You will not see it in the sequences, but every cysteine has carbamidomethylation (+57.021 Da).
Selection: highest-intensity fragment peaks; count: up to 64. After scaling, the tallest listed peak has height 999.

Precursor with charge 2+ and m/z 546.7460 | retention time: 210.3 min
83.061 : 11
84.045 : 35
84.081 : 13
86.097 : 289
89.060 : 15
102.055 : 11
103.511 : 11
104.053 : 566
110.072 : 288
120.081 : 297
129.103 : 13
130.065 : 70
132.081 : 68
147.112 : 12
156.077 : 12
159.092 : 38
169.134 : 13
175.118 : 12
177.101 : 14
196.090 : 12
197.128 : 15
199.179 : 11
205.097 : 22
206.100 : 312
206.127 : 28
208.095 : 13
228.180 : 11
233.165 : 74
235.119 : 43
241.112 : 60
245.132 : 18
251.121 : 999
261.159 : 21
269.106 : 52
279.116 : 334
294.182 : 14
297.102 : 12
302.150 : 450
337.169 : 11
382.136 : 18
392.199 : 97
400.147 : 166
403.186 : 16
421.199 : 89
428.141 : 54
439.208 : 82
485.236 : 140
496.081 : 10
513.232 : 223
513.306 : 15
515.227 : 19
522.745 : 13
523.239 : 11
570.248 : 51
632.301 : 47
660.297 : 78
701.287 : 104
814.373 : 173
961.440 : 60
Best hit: MFLMMHPW
P(correct): 99%
Lower-ranked matches: n/a
Modified residues: none; Precursor mass error: +1.8 ppm; Matched intensity: 80%; Cleavages seen: 7 of 7; Protein match: RAS guanyl-releasing protein 2 (RASGRP2, Q7LDG7); Measured neutral mass: 1091.477 Da
Matched peaks: 205.097 y1+ | 302.150 y2+ | 439.208 y3+ | 570.248 y4+ | 701.287 y5+ | 814.373 y6+ | 961.440 y7+ | 279.116 b2+ | 392.199 b3+ | 523.239 b4+ | 421.199 y3-H2O+ | 251.121 a2+ | 233.165 int. FL-CO | 235.119 int. HP | 241.112 int. MH-CO | 245.132 int. LM | 261.159 int. FL | 269.106 int. MH | 400.147 int. MMH | 513.232 int. LMMH | 86.097 L/I immonium | 104.053 M immonium | 110.072 H immonium | 120.081 F immonium | 159.092 W immonium

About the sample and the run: The sample comes from Homo sapiens. Sample conditions: material: peripheral blood mononuclear cell nuclear extract; treatment: none (nuclear proteome); extract: nuclear extract, FASP digest; method: label-free, SAX fractionation; fraction: SAX pH 5. Note that fragmentation was by HCD.